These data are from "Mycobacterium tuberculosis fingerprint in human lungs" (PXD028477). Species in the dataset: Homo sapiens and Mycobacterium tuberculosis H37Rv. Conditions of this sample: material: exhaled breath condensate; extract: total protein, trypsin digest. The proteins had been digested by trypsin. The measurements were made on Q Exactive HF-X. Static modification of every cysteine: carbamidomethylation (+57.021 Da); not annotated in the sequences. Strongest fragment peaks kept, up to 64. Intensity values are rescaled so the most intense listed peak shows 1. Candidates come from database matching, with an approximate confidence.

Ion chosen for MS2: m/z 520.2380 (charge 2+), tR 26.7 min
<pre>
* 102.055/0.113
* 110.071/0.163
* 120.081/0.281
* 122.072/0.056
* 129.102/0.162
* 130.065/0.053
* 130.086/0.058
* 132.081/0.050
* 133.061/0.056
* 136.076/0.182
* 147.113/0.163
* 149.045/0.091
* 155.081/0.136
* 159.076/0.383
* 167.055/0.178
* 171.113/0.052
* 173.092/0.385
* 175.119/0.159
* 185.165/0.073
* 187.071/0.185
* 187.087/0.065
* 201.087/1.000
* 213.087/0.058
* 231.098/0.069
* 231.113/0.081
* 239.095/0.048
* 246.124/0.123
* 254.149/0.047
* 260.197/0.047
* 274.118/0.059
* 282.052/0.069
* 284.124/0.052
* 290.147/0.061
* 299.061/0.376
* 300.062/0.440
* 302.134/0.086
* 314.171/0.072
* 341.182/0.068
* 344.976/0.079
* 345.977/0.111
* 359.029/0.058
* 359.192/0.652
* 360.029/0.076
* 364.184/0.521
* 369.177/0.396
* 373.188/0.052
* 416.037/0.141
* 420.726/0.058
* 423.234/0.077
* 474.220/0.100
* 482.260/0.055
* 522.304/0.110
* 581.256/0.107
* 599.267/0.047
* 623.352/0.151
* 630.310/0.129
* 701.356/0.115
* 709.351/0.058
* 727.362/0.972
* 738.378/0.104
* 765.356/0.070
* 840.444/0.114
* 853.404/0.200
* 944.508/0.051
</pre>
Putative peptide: DADDTVTFR
Estimated confidence: 99%
Competing matches: none close
PTMs: none
Formula: C43H66N12O18
Theoretical neutral mass: 1038.4618 Da
Precursor error: -0.3 ppm
Explained intensity: 16%
Backbone bonds with an ion: 6 of 8
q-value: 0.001
From protein: Phenolphthiocerol/phthiocerol polyketide synthase subunit B (ppsB, P9WQE5)
Position in protein: 864-872
Stretches of unproven order: D1-A2, T7-F8
Peaks accounted for: 159.076 a2; 120.081 imm. F; 853.404 y7; 187.071 b2; 175.119 y1; 623.352 y5; 522.304 y4; 738.378 y6; 423.234 y3
Likely also present: AELPGVDPDK, charge 2, m/z 520.77; its peaks: 147.113 y1; 201.087 b2; 314.171 b3; 359.192 y3; 474.220 y4; 630.310 y6; 727.362 y7; 840.444 y8